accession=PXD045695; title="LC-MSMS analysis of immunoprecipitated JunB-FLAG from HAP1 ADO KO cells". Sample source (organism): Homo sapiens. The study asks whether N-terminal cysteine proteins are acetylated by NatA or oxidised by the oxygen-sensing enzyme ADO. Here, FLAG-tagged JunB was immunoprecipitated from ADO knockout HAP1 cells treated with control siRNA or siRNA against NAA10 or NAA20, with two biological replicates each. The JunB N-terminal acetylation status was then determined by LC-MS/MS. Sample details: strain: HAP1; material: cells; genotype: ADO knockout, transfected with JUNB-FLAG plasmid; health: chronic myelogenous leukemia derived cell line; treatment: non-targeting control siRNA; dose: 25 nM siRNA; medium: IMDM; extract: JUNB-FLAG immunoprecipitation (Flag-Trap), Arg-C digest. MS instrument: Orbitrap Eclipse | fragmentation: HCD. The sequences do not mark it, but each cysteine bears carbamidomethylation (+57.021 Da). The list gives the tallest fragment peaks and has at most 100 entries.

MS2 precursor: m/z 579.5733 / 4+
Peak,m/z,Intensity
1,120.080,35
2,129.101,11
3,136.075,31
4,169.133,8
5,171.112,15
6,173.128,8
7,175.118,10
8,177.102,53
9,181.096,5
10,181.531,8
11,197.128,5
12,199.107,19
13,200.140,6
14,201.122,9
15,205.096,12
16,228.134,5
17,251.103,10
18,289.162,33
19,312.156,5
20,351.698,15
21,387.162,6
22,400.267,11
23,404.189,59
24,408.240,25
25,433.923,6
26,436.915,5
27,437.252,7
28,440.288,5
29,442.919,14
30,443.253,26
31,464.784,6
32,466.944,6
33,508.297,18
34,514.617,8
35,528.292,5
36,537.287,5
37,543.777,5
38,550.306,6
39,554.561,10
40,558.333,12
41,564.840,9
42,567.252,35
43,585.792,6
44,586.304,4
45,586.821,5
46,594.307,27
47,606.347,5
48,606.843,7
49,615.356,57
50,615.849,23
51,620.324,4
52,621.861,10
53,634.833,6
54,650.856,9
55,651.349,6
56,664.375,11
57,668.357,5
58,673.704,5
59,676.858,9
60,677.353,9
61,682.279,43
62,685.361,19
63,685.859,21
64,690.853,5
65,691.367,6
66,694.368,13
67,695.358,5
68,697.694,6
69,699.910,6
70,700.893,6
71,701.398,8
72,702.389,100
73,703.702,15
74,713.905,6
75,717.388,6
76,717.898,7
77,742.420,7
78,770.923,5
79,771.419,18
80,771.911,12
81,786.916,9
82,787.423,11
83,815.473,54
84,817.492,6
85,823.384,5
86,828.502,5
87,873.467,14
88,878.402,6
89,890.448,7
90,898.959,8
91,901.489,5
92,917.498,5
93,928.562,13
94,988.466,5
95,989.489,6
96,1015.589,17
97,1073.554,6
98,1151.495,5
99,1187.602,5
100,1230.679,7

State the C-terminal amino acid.
R, arginine.

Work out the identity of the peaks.
175.118 (y1 +R) | 400.267 (y3 +PK) | 558.333 (y5 +GT) | 615.356 (y6 +G) | 702.389 (y7 +S) | 351.698 (y7²⁺) | 815.473 (y8 +L) | 408.240 (y8²⁺) | 928.562 (y9 +I) | 464.784 (y9²⁺) | 1015.589 (y10 +S) | 508.297 (y10²⁺) | 564.840 (y11²⁺ +L) | 621.861 (y12²⁺ +N) | 700.893 (y14²⁺ +SA) | 786.916 (y16²⁺ +GD) | 199.107 (b2 +TP) | 1073.554 (b11) | 537.287 (b11²⁺) | 1187.602 (b12 +N) | 594.307 (b12²⁺) | 650.856 (b13²⁺ +L) | 694.368 (b14²⁺ +S) | 685.361 (y7-NH3) | 181.096 (b2-H2O) | 585.792 (b12-NH3²⁺) | 685.859 (b14-NH3²⁺) | 171.112 (a2) | 169.133 (internal-PV-CO) | 173.128 (internal-LS-CO) | 197.128 (internal-PV) | 200.140 (internal-NL-CO) | 201.122 (internal-LS) | 228.134 (internal-NL) | 120.080 (imm F) | 701.398 (y14²⁺ isotope) | 787.423 (y16²⁺ isotope)

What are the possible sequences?
TPVGKFLGDSANLSILSGGTPKR
How sure: 99%
Competing matches: n/a
Looks chimeric with: GFPTIKIFQKGESPVDYDGGR [z=4] - 205.096 (b2) | 289.162 (y3) | 404.189 (y4) | 567.252 (y5) | 682.279 (y6) | 878.402 (y8) | 1151.495 (y11)